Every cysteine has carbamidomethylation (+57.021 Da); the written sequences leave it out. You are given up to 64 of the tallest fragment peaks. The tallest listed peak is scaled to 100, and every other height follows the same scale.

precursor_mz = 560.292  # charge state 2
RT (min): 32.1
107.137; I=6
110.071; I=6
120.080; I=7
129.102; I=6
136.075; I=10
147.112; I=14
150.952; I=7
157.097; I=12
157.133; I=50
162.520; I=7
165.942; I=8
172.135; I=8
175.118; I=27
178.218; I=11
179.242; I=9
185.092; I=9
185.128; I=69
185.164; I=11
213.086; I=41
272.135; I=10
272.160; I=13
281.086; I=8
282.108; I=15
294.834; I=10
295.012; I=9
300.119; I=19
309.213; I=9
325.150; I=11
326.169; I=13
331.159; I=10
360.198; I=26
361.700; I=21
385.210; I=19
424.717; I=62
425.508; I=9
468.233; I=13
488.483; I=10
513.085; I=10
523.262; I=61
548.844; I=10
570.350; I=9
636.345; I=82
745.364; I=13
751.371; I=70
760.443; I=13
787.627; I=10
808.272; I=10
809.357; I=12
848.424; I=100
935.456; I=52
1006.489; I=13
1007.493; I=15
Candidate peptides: no peptide assigned
Measured neutral mass: 1118.569 Da

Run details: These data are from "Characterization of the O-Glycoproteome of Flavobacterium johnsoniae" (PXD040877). Organism(s): Flavobacterium johnsoniae UW101. Experimental condition: strain: UW101; extract: SDS-PAGE gel bands, trypsin digest. The digestion used trypsin. Measurements were performed with Orbitrap Fusion Lumos as the instrument.